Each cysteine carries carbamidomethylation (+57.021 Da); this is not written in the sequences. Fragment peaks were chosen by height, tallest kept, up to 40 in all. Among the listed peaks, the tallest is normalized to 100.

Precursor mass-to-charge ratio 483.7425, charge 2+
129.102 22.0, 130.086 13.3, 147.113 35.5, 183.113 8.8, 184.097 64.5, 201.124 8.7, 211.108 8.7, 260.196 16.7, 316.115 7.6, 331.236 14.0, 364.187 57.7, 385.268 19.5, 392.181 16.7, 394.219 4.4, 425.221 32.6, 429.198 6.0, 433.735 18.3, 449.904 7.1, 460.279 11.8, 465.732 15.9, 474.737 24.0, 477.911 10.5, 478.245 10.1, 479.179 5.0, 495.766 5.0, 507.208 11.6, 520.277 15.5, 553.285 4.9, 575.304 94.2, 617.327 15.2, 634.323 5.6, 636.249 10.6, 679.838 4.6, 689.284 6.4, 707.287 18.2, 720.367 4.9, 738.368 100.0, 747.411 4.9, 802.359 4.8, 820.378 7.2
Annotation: 147.113 [y1 +K], 260.196 [y2 +L], 331.236 [y3 +A], 460.279 [y4 +E], 575.304 [y5 +D], 738.368 [y6 +Y], 392.181 [b2 +K[+100.0160]Y], 507.208 [b3 +D], 636.249 [b4 +E], 707.287 [b5 +A], 820.378 [b6 +L], 129.102 [y1-H2O], 130.086 [y1-NH3], 720.367 [y6-H2O], 689.284 [b5-H2O], 802.359 [b6-H2O], 201.124 [a1], 364.187 [a2], 474.737 [precursor-H2O++], 316.115 [DEA internal], 429.198 [DEAL internal], 479.179 [YDEA internal]
Match: K[+100.0160]YDEALK
Certainty: 99%
Other candidates: nothing close
PTMs: succinylation on K1
Formula: C43H67N9O16
Matched intensity: 66%
Backbone bonds with an ion: 6 of 6
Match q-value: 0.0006
Species: Saccharomyces cerevisiae

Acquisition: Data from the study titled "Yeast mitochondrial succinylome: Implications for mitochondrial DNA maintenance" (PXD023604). Organism of origin: Saccharomyces cerevisiae. Conditions of this sample: material: mitochondria (mitoplasts); genotype: wild type; extract: anti-succinyllysine enrichment. Proteins were cut into peptides with trypsin. Acquisition: HCD on LTQ Orbitrap Elite.